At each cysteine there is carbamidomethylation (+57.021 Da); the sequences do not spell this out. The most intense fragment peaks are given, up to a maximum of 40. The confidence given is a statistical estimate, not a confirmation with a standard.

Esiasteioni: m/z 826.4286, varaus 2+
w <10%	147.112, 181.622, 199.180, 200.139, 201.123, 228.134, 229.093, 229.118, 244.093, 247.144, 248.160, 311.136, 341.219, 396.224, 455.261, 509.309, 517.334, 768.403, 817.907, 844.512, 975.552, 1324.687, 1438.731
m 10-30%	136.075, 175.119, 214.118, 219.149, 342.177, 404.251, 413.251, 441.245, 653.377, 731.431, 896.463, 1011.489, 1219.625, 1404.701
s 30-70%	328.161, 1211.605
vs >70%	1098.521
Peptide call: VNNLISDQDFFALR
P(correct): 0.99
Other contenders: -
Mods: none
Molecular formula: C74H114N20O23
Mass error: +3.7 ppm
Intensity explained: 71%
Bonds covered: 9 of 13
Source protein: LysM and putative peptidoglycan-binding domain-containing protein 3 (Lysmd3, G3HL69)
Protein positions: 92-105
Species: Cricetulus griseus
Neutral mass: 1650.843 Da
Order not shown by the fragments: V1-N2, F10-L13
Fragment matches: 175.119 (y1+), 653.377 (y5+), 768.403 (y6+), 896.463 (y7+), 1011.489 (y8+), 1098.521 (y9+), 1211.605 (y10+), 1324.687 (y11+), 1438.731 (y12+), 214.118 (b2+), 328.161 (b3+), 441.245 (b4+), 311.136 (b3-NH3+), 413.251 (a4+), 817.907 (precursor-NH3++), 200.139 (NL-CO internal), 201.123 (IS internal), 228.134 (NL internal), 229.093 (NN internal), 244.093 (DQ internal), 341.219 (NLI internal), 342.177 (NNL internal), 455.261 (NNLI internal)

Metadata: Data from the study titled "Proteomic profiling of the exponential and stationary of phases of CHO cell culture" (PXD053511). The analysed material came from Cricetulus griseus. Experimental condition: strain: CHO-K1GS (non-antibody producing); material: cell pellet; medium: CD FortiCHO with 4 mM L-glutamine; treatment: cycloheximide before harvest; dose: 100 µg/ml for 5 min; time: 96 h (exponential phase). Protease used: trypsin. Spectra were recorded on Orbitrap Eclipse using HCD fragmentation.